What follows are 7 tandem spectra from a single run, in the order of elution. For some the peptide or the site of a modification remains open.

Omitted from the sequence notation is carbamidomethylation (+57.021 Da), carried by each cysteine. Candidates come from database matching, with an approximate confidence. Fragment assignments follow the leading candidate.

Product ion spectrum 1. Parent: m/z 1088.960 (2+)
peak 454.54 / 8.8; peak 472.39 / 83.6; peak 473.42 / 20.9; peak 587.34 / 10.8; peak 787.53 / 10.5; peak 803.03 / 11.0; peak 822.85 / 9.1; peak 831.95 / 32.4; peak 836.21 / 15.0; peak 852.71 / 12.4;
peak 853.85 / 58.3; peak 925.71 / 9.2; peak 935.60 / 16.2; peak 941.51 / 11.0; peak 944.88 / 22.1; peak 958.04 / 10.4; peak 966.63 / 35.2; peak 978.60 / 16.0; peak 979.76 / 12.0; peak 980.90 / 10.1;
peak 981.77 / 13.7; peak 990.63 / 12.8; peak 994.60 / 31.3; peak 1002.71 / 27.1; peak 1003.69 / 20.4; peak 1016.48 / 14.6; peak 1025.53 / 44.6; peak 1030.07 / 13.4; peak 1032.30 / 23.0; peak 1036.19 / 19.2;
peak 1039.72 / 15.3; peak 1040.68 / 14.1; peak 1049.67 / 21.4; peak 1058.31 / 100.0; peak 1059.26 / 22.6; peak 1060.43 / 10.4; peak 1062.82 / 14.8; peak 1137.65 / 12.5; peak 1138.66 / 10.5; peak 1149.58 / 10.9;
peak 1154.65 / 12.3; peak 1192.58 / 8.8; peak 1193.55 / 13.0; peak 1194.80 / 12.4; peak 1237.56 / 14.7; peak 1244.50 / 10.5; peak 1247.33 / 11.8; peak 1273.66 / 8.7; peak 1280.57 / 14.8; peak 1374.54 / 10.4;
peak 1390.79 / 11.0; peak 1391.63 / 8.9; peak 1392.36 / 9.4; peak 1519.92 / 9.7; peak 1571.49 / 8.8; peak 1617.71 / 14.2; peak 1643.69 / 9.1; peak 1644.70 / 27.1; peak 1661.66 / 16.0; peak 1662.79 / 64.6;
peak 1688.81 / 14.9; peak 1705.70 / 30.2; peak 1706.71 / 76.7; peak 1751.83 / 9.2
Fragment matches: 472.39 (y4) | 587.34 (y5 +D) | 1039.72 (y9) | 1192.58 (y10 +D[Cation:Ca]) | 1390.79 (y12 +VV) | 925.71 (y16^2) | 787.53 (b7) | 1237.56 (b11) | 1705.70 (b15) | 966.63 (b17^2 +PE) | 1273.66 (y11-18) | 853.85 (b15^2 or y7) | 473.42 (y4 iso1) | 1391.63 (y12 iso1)
Putative IDs:
1. TPEVTCVVVDVSHEDPEVK and a calcium ion in place of two protons (+37.947 Da), position not fixed by the fragments 90%

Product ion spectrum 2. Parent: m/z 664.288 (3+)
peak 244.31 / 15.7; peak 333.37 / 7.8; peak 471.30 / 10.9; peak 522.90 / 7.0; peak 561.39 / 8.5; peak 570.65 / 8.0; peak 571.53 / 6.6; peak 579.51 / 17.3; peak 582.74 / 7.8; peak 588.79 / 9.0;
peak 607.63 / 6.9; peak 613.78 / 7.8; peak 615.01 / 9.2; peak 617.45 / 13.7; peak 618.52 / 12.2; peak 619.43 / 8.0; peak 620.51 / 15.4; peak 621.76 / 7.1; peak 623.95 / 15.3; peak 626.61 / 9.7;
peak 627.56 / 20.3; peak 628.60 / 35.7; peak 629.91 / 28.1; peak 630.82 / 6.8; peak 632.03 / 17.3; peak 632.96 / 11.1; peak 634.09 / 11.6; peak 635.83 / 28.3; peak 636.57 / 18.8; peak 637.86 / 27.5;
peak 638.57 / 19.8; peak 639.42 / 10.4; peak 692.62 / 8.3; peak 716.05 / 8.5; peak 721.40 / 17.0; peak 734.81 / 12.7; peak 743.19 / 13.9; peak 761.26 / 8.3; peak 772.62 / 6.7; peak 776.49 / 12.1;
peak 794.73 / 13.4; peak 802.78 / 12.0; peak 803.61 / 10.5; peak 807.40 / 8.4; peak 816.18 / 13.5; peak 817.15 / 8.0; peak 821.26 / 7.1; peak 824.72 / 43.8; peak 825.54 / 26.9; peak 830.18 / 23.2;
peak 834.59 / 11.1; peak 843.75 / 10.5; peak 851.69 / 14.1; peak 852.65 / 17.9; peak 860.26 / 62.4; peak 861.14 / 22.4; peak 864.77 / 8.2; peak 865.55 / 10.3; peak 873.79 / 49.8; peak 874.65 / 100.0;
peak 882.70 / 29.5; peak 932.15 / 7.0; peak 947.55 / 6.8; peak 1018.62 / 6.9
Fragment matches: 333.37 (y3 +GTR) | 561.39 (y5 +LD) | 721.40 (y6 +C) | 834.59 (y7 +L) | 947.55 (y8 +L) | 620.51 (y10^2 +YE) | 761.26 (y12^2 +KD[Cation:K]) | 882.70 (y14^2 +NE) | 588.79 (y14^3) | 471.30 (b4) | 522.90 (b8^2) | 579.51 (b9^2 +L) | 635.83 (b10^2 +L) | 716.05 (b11^2 +C) | 772.62 (b12^2 +L) | 830.18 (b13^2 +D)
Putative IDs:
1. NLNEKDYELLCLDGTR, carrying a potassium ion in place of a proton (+37.956 Da) at an undetermined site 90%

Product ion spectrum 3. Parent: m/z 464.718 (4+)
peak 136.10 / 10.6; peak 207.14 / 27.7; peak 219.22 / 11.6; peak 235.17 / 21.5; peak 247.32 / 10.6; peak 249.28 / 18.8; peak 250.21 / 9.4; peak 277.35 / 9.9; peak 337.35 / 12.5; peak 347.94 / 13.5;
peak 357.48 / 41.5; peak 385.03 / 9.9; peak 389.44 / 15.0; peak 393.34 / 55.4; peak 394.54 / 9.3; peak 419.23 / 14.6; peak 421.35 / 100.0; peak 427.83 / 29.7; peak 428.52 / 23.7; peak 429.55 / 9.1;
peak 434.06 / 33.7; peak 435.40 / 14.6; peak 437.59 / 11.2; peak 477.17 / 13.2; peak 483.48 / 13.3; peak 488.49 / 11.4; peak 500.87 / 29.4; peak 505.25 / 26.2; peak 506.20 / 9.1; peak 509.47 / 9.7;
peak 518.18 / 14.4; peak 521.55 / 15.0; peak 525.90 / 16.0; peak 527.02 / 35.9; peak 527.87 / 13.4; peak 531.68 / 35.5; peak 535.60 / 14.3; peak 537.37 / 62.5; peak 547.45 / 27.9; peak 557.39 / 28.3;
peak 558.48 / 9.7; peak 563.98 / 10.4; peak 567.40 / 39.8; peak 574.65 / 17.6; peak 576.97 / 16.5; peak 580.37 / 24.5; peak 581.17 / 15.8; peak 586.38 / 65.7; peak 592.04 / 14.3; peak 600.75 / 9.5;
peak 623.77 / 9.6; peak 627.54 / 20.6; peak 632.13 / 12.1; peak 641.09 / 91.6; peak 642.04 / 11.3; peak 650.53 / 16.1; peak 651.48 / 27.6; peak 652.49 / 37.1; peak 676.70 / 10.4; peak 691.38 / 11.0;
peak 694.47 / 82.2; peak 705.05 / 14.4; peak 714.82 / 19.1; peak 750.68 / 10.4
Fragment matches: no ion series assigned
Putative IDs: unknown

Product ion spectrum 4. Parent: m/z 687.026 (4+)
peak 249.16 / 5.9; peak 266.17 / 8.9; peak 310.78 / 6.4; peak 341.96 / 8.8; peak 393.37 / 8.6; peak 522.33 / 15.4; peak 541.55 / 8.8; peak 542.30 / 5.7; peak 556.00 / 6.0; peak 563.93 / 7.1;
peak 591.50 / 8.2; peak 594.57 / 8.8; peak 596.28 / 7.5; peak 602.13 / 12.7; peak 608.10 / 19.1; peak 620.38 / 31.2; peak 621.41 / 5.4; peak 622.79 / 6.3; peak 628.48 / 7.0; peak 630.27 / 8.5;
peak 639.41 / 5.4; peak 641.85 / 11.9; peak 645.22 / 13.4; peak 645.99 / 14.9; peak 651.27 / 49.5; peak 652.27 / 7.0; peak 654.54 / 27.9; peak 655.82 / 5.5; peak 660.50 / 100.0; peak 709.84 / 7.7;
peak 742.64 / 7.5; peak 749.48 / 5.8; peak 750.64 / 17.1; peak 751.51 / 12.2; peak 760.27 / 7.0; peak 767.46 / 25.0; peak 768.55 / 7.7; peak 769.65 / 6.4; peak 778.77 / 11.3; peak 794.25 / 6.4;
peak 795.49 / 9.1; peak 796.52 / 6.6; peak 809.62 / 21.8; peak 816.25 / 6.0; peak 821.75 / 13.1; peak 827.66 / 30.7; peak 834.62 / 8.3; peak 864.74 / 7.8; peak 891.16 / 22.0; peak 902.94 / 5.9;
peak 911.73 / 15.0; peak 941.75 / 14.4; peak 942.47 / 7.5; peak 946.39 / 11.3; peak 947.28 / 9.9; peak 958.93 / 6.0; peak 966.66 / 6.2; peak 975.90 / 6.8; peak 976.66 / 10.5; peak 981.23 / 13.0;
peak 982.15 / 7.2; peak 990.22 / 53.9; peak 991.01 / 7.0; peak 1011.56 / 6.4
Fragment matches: 393.37 (y3 +AFR) | 522.33 (y4 +E) | 341.96 (y5^2 +C) | 795.49 (y6 +I) | 596.28 (y9^2 +NDE[Cation:Ca]) | 809.62 (y13^2) | 891.16 (y14^2 +Y) | 941.75 (y15^2 +T) | 990.22 (y16^2 +P) | 266.17 (b2 +HQ) | 620.38 (b5 +PQE) | 310.78 (b5^2) | 767.46 (b6 +F) | 975.90 (b16^2) | 249.16 (b2-17) | 749.48 (b6-18) | 621.41 (b5 iso1) | 768.55 (b6 iso1)
Putative IDs:
1. HQPQEFPTYVEPTNDEICEAFR, carrying a calcium ion in place of two protons (+37.947 Da) at an undetermined site 90%

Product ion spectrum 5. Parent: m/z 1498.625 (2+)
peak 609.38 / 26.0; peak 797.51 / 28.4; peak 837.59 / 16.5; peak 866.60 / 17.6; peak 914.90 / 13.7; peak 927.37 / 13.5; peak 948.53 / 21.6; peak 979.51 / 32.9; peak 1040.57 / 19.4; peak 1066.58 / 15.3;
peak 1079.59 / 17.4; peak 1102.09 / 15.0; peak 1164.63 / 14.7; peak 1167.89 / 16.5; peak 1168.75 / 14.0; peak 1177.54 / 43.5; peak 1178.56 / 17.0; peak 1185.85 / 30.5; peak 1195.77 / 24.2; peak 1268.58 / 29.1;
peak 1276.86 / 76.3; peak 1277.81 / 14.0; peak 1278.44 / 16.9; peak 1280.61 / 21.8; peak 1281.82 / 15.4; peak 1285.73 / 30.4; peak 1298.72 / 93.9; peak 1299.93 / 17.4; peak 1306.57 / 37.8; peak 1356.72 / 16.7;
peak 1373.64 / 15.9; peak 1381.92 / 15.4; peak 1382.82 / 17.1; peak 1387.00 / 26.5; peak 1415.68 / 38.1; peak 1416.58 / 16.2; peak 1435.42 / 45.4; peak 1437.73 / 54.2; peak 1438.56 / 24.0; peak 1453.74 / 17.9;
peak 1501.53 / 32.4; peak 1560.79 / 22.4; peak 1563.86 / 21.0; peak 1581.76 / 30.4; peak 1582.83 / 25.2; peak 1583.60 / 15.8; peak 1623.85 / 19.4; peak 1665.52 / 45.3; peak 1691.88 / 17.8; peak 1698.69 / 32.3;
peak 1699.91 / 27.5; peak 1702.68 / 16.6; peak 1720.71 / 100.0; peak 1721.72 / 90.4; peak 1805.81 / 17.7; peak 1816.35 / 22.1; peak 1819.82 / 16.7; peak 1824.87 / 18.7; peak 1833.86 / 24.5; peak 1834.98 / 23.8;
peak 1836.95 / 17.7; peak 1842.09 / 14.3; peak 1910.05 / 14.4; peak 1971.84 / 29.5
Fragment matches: 609.38 (y5) | 866.60 (y8 +AAD) | 979.51 (y9 +L) | 1066.58 (y10 +S) | 1276.86 (y12 +LP) | 1819.82 (y17) | 1387.00 (y25^2) | 797.51 (b7) | 948.53 (b8 +E[Cation:Na]) | 1177.54 (b10 +ND) | 1306.57 (b11 +E) | 1437.73 (b12 +M) | 1720.71 (b15 +PAD) | 1833.86 (b16 +L) | 1702.68 (b15-18) | 1805.81 (a16) | 1178.56 (b10 iso1) | 1277.81 (y12 iso1) | 1438.56 (b12 iso1) | 1721.72 (b15 iso1) | 1834.98 (b16 iso1)
Putative IDs:
1. SHCIAEVENDEMPADLPSLAADFVESK plus a sodium ion in place of a proton (+21.982 Da), site not determined 90%

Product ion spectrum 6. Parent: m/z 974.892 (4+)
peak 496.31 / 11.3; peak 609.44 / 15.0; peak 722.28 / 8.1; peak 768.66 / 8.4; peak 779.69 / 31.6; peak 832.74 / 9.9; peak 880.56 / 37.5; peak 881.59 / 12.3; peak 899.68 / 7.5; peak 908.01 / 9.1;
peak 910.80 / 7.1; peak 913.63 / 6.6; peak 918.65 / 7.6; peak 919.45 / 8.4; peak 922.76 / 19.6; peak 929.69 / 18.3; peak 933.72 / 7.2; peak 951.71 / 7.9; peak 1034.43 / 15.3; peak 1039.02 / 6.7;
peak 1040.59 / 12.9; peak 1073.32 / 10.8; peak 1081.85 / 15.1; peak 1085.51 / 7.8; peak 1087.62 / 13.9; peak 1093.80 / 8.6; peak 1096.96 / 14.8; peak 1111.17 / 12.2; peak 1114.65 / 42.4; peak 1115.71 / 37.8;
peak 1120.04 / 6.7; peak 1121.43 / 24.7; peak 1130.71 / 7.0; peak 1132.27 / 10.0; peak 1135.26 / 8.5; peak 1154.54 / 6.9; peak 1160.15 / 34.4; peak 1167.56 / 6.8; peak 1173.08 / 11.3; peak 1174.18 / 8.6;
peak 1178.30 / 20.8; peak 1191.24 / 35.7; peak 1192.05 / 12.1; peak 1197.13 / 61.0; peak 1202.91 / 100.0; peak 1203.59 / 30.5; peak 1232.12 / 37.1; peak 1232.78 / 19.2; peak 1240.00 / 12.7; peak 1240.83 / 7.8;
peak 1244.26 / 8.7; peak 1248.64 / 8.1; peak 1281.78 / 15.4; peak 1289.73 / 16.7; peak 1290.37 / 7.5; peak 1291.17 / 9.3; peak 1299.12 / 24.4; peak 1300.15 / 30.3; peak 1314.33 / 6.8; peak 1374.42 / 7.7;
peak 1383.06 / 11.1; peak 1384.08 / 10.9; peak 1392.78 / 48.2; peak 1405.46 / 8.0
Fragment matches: 496.31 (y4) | 609.44 (y5 +L) | 779.69 (y7 +GI) | 880.56 (y8 +T) | 951.71 (y9 +A) | 1114.65 (y10 +Y) | 922.76 (y25^3) | 1034.43 (y28^3 +YGD) | 1087.62 (y29^3 +C) | 1121.43 (y30^3 +T) | 1202.91 (y32^3 +ED) | 1203.59 (b10) | 1248.64 (b22^2) | 1299.12 (b23^2 +T) | 933.72 (y9-18) | 1374.42 (y25-18^2) | 1383.06 (y25^2 or b24-18^2) | 881.59 (y8 iso1)
Putative IDs:
1. YQEDTCYGDAGSAFAVHDLEEDTWYATGILSFDK with a sodium ion in place of a proton (+21.982 Da) (unlocalised) 90%

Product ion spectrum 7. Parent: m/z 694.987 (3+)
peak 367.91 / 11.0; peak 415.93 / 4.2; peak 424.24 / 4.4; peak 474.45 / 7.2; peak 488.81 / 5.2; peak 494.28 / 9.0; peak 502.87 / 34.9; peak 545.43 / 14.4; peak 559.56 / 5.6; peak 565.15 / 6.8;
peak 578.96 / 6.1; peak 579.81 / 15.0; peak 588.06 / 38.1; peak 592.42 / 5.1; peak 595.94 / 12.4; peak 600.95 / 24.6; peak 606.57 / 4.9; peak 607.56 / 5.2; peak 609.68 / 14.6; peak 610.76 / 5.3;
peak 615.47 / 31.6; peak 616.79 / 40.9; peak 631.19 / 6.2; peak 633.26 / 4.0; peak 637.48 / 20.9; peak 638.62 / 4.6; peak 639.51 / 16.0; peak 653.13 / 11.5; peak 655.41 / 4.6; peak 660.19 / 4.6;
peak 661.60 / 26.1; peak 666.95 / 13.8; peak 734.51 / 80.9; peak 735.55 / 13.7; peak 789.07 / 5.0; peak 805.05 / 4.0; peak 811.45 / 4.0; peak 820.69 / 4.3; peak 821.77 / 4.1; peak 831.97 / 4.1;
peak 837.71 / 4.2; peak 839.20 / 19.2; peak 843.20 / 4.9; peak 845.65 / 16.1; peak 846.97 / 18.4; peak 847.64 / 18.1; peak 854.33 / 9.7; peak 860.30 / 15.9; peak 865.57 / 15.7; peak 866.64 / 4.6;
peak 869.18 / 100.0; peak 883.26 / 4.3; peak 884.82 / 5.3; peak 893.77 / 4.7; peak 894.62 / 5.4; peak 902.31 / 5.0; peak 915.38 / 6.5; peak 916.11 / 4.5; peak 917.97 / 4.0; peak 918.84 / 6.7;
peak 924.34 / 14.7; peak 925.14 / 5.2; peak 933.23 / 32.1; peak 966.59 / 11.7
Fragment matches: no ion series assigned
Putative IDs: none found

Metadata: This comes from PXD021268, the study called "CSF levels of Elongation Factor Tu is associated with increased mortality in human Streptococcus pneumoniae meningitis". Material from Homo sapiens was analysed. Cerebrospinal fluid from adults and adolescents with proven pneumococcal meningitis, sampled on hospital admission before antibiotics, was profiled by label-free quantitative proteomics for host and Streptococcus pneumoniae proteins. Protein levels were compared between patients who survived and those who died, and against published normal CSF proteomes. Experimental condition: material: cerebrospinal fluid; clinical group: pneumococcal meningitis; time: hospital admission, before antibiotics. The digesting enzyme was trypsin. Acquisition: CID on LTQ Orbitrap. Expect fragment mass errors of up to 0.5 m/z.